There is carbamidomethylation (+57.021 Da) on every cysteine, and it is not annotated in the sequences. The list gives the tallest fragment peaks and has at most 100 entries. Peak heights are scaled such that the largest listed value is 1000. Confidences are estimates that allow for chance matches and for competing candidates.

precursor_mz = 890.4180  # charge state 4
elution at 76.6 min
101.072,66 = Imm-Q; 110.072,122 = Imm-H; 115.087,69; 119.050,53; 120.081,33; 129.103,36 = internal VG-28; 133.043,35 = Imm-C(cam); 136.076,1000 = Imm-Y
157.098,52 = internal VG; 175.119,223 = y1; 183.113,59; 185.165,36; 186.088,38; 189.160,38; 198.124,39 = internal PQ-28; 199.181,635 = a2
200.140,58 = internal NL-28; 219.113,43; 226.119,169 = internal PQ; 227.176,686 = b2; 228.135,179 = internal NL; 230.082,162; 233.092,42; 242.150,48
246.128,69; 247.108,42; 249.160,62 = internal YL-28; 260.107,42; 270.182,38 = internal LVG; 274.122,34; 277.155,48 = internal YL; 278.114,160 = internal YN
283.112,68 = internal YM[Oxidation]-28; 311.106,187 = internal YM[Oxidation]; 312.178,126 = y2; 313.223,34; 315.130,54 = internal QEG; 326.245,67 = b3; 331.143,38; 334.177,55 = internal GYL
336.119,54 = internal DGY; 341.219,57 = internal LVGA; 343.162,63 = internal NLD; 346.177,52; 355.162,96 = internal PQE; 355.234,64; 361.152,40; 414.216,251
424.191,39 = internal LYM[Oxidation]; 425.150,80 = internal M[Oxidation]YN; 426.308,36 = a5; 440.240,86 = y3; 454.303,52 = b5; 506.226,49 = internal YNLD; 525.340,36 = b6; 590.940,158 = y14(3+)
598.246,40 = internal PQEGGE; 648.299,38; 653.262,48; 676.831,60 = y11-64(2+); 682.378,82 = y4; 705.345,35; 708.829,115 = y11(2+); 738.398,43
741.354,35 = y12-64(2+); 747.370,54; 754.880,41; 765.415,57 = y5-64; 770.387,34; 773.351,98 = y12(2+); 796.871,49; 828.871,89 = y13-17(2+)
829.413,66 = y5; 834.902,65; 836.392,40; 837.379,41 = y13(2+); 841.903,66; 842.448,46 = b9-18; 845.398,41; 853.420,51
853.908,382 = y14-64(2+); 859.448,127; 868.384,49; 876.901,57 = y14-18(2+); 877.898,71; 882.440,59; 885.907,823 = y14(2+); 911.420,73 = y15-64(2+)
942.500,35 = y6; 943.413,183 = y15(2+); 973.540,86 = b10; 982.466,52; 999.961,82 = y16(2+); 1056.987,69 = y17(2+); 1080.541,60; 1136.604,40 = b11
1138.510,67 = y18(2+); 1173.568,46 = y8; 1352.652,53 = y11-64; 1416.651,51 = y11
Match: LLVGAADGYLYM[Oxidation]YNLDPQEGGECALM[Oxidation]K[GG]QHR
Certainty: very strong, 99%
Modifications: oxidation on M12, oxidation on M26 and a diglycine remnant of ubiquitin on K27
Molecular formula: C153H236N42O50S3
Theoretical neutral mass: 3557.6378 Da
Precursor error: +1.4 ppm
Share of listed intensity explained: 77%
Cleavages seen: 21 of 29
Stretches of unproven order: G4-A5, D7-L10, G20-E22, C23-A24

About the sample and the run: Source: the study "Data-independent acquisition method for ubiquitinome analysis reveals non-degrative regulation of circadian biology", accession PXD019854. Species of origin: Homo sapiens. Sample conditions: strain: U2OS; material: cells; treatment: MG132 (proteasome inhibitor); dose: 10 µM; time: 4 h; medium: DMEM with 10% fetal bovine serum; extract: diGly (K-ε-GG) antibody enrichment; fraction: pool P1. Protease used: trypsin. Which instrument and fragmentation? Q Exactive and HCD.